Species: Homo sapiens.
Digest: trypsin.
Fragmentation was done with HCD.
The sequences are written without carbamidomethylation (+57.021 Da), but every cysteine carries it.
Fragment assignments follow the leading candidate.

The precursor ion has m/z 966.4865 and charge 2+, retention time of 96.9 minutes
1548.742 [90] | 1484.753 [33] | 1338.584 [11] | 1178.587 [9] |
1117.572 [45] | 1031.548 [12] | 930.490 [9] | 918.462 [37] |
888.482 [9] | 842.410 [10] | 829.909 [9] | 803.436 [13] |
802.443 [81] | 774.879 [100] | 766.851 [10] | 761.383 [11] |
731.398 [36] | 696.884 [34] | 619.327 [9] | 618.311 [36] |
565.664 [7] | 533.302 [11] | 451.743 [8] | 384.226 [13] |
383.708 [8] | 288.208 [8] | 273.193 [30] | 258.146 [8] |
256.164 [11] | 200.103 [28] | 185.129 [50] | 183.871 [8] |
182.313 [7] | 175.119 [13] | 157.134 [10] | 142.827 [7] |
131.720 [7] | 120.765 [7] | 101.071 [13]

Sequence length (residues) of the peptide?
It contains 18 residues.

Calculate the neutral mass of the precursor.
1930.958 Da, the result of (m/z minus 1.00728) times 2.

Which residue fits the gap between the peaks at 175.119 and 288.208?
Peak-to-peak difference 113.089; matches leucine or isoleucine (L/I), residue mass 113.084.

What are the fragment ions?
ion	m/z
y1	175.119
y2	288.208
y5	533.302
y8	802.443
y9	930.490
y10	1031.548
y11	1178.587
y14	1548.742
y14^2	774.879
b2	185.129
b3	256.164
b4	384.226
y14-64	1484.753
y15-18^2	829.909
a2	157.134
internal AQ	200.103
imm. Q	101.071

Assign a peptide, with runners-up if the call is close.
LAAQPLCM(+15.99)TQPTASGTLR
Confidence: almost certain, 99%